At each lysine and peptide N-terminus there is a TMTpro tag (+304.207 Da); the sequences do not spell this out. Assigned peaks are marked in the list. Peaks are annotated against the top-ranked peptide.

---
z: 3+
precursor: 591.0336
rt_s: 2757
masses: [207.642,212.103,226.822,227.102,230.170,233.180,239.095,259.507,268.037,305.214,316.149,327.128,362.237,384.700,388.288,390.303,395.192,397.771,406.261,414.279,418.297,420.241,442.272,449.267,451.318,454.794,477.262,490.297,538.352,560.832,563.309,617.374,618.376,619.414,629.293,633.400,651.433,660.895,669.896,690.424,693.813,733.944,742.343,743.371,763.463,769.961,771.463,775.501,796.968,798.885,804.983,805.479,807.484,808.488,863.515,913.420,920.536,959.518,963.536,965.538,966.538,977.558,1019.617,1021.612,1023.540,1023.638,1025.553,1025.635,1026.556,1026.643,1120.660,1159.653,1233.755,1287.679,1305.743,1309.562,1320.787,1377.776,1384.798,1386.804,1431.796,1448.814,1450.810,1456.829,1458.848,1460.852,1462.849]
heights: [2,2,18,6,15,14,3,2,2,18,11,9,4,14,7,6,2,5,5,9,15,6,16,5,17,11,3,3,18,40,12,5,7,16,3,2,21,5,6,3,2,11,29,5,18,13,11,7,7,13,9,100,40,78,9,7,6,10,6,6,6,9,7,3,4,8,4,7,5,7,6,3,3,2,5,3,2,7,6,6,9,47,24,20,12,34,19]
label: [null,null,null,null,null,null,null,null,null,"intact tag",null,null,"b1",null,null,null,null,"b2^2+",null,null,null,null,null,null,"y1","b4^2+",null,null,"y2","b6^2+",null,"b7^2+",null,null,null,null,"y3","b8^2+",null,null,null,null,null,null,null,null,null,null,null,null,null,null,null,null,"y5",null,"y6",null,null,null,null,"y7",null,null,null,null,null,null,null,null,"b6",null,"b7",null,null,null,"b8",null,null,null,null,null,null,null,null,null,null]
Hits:
  GKGGPDLSK, 99%
Modified residues: only the fixed ones | Molecular formula: C60[13C]21H138N14[15N]6O22 | Calculated mass: 1770.0821 Da | Bond coverage: 7 of 8 | Protein: Uncharacterized protein (Bd0527, Q6MQE4) | Species: Bdellovibrio bacteriovorus | Measured neutral mass: 1770.079 Da

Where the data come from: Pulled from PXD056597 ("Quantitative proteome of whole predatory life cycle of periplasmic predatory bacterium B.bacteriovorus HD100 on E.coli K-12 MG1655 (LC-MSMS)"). Taxon: Bdellovibrio bacteriovorus HD100. The sample: strain: HD100 and K-12 MG1655; material: cell pellet; genotype: wild type; medium: Ca/HEPES buffer. Digestion protease: trypsin. The data come from Orbitrap Fusion Lumos.